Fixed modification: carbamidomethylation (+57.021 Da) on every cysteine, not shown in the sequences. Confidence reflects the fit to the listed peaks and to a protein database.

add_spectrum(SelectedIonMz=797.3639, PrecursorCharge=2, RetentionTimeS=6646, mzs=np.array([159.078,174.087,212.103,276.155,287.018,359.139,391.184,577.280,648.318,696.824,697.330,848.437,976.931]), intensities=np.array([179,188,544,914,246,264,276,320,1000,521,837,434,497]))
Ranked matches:
* NSPNM[Oxidation]WSLASVDEK | 0.90
Intensity explained: 88%
Cleavages seen: 6 of 13
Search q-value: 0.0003
Taxon: Pseudomonas aeruginosa
Measured neutral mass: 1592.713 Da
Residues the ladder does not order: N1-S2, P3-W6, S7-L8, S10-V11, E13-K14
Fragment ions:
int(AS): 159.078
a2: 174.087
int(PN): 212.103
y2: 276.155
int(PNM[Oxidation]): 359.139
y3: 391.184
y5: 577.280
y6: 648.318
y12(2+): 696.824
y12(2+) M+1: 697.330
y8: 848.437

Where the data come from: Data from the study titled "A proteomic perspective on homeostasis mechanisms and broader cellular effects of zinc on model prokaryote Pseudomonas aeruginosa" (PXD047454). Biological source: Pseudomonas aeruginosa PAO1. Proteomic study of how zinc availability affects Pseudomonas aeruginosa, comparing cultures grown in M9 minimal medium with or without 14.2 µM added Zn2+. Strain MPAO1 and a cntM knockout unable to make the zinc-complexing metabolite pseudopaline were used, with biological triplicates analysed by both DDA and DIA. Conditions of this sample: material: cells; medium: M9 minimal medium; time: 16 h (mid-log phase). Digest: trypsin. MS instrument: Q Exactive.